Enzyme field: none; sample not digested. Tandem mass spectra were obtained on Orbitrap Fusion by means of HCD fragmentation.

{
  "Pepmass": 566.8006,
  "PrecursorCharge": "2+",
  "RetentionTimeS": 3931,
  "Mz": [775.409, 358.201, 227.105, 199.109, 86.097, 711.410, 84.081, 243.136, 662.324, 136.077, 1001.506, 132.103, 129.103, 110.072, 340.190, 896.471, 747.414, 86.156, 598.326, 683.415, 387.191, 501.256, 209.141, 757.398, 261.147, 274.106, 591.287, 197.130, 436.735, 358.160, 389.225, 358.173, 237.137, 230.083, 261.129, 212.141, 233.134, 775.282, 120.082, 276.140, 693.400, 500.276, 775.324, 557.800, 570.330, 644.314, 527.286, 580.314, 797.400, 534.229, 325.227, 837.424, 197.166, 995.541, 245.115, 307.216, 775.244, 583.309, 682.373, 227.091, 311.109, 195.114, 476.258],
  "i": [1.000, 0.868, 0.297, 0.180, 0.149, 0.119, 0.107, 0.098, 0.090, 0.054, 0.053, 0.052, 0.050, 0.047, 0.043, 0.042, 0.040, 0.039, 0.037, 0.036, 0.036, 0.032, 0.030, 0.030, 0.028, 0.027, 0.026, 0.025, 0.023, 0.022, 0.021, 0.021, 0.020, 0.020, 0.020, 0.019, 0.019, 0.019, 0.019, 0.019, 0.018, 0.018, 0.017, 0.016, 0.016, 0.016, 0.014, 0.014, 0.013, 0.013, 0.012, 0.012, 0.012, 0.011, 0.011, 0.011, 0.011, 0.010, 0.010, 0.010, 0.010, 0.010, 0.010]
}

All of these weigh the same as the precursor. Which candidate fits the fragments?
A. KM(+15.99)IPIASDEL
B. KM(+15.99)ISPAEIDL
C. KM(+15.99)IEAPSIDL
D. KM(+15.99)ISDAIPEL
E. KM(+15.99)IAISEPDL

D
Ion matches (b and y): 7 for A, 7 for B, 6 for C, 12 for D and 5 for E.

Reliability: near certain, 99%
Ions assigned:
84.08: imm(K-NH3)
86.10: imm(L/I)
132.10: y_1
199.11: int(PE-CO)
212.14: b_2-CH4SO
227.11: int(PE)
233.13: int(M(+15.99)I-CO)
243.14: y_2-H2O
261.13: int(M(+15.99)I)
261.15: y_2
274.11: int(SDA)
276.14: b_2
325.23: b_3-CH4SO
340.19: y_3-H2O
358.20: y_3
387.19: int(ISDA)
389.23: b_3
436.74: b_8²⁺
476.26: b_4
501.26: b_9²⁺
527.29: b_5-CH4SO
557.80: precursor-H2O²⁺
591.29: b_5
598.33: b_6-CH4SO
644.31: b_6-H2O
662.32: b_6
711.41: b_7-CH4SO
747.41: a_7
757.40: b_7-H2O
775.41: b_7
1001.51: b_9
Probable second peptide in the scan: HVVDFFNRV (2+, m/z 566.80): b_2 237.14, y_5 682.37, y_6 797.40, y_7 896.47, y_8 995.54